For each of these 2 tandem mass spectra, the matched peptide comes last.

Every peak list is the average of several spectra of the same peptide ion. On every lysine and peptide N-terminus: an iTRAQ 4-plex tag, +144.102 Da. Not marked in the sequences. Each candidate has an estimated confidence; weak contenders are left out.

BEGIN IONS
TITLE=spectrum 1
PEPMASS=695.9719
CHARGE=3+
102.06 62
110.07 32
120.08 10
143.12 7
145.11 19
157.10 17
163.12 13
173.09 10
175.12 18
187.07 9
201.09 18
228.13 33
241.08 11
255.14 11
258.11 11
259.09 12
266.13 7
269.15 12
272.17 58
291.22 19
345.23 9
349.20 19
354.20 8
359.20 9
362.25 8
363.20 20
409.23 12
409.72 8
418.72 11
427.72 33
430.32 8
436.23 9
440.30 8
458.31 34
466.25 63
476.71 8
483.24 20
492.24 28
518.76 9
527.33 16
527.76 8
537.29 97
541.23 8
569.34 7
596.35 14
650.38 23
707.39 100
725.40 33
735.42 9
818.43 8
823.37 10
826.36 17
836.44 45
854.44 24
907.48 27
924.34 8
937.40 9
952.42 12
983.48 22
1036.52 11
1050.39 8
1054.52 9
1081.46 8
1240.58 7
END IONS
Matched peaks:
immonium E	102.06
immonium H	110.07
whole tag	145.11
int(EA-CO)	173.09
y1	175.12
int(EG)	187.07
int(EA)	201.09
int(EE-H2O)	241.08
y2-NH3	255.14
int(AEG)	258.11
int(EE)	259.09
int(AGH)	266.13
y5²⁺	269.15
y2	272.17
b2	345.23
y7²⁺	354.20
y3	409.23
y8-H2O²⁺	409.72
y8²⁺	418.72
a3	430.32
b3-H2O	440.30
b3	458.31
y4	466.25
y10²⁺	518.76
b4-H3PO4	527.33
y5	537.29
y6	650.38
y7	707.39
y8-H2O	818.43
b6-H3PO4	823.37
y8	836.44
y9	907.48
b7-H3PO4	952.42
y10	1036.52
b7	1050.39
b8-H3PO4	1081.46
Peptide matches: {"ISLS[Phospho]S[Phospho]EEEAEGLAGHPR": "98%"}
Calculated monoisotopic mass: 2084.8939 Da; Protein match: Rab-like protein 6 (Rabl6, Q5U3K5)

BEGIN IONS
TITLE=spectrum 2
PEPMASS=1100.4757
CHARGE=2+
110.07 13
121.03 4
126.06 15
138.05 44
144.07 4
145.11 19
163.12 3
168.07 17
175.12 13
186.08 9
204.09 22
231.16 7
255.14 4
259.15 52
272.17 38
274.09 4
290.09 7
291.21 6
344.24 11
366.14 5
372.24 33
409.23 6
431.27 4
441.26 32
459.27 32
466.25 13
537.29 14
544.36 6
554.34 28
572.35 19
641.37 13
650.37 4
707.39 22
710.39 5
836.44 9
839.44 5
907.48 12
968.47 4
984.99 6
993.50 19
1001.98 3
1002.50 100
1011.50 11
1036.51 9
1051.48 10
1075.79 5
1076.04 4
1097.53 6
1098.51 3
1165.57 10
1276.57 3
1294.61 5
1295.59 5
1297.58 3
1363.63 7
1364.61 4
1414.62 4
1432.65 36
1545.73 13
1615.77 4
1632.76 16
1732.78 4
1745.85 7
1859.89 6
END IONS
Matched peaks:
immonium H	110.07
whole tag	145.11
y1	175.12
a1	231.16
y2-NH3	255.14
b1	259.15
y2	272.17
a2	344.24
b2	372.24
y3	409.23
a3	431.27
b3-H2O	441.26
b3	459.27
y4	466.25
y5	537.29
a4	544.36
b4-H2O	554.34
b4	572.35
b5-H3PO4	641.37
y6	650.37
y7	707.39
y8	836.44
y9	907.48
y10	1036.51
p-H3PO4²⁺	1051.48
y11	1165.57
y12	1294.61
y13-H3PO4	1363.63
Peptide matches: {"NISLS[Phospho]S[Phospho]EEEAEGLAGHPR": "99%"}
Calculated monoisotopic mass: 2198.9368 Da; Protein match: Rab-like protein 6 (Rabl6, Q5U3K5)

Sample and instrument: The sample was obtained from Mus musculus. The experiment used HCD for fragmentation.